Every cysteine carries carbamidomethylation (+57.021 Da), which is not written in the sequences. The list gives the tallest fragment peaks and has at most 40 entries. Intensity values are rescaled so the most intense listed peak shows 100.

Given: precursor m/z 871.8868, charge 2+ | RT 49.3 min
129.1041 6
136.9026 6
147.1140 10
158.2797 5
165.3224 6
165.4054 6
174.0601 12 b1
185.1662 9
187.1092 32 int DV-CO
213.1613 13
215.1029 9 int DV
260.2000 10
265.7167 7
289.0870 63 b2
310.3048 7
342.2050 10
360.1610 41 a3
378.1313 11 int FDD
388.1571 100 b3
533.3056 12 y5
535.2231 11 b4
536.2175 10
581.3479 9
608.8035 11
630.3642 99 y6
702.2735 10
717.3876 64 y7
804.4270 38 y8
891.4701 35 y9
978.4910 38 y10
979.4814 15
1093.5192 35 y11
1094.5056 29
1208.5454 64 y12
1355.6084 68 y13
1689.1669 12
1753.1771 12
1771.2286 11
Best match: (ac)-MDVFDDSSSSPSGTLR
Match probability: 0.99
Modifications: acetylation on the N-terminus | Elemental formula: C71H111N19O30S | Mass error: +7.2 ppm | Species: Homo sapiens | Precursor neutral mass: 1741.759 Da | Stretches of unproven order: S12-R16

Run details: Organism of origin: Homo sapiens. Fragmentation was done with HCD.